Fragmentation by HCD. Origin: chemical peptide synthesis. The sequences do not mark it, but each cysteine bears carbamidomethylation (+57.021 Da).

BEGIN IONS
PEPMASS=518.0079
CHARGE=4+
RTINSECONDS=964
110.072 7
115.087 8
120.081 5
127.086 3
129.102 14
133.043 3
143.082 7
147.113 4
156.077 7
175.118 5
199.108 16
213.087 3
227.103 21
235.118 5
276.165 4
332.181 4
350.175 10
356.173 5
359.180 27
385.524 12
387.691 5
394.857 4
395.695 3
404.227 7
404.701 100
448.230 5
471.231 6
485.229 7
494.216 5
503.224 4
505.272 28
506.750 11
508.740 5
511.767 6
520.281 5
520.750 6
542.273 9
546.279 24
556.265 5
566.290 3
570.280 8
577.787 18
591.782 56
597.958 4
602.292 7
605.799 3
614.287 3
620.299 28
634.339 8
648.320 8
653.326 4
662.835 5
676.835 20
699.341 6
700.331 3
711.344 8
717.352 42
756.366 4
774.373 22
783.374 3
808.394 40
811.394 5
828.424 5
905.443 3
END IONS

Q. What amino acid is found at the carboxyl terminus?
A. Arginine, written R.

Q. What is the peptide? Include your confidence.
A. AAAPHHRSPPCLGPDTQTR, 99%

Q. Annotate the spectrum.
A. 175.118 (y1), 276.165 (y2), 404.227 (y3), 505.272 (y4), 620.299 (y5), 717.352 (y6), 359.180 (y6 2+), 774.373 (y7), 387.691 (y7 2+), 811.394 (y14 2+), 143.082 (b2), 448.230 (b5), 828.424 (b8), 511.767 (b10 2+), 591.782 (b11 2+), 394.857 (b11 3+), 648.320 (b12 2+), 676.835 (b13 2+), 602.292 (y5-H2O), 699.341 (y6-H2O), 700.331 (y6-NH3), 350.175 (y6-H2O 2+), 756.366 (y7-H2O), 115.087 (a2), 213.087 (int(PD)), 235.118 (int(PH)), 110.072 (Imm-H), 133.043 (Imm-C(cam))

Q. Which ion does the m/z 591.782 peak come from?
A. That's b11 2+ at m/z 591.782, in other words the first 11 residues (AAAPHHRSPPC), charge 2+.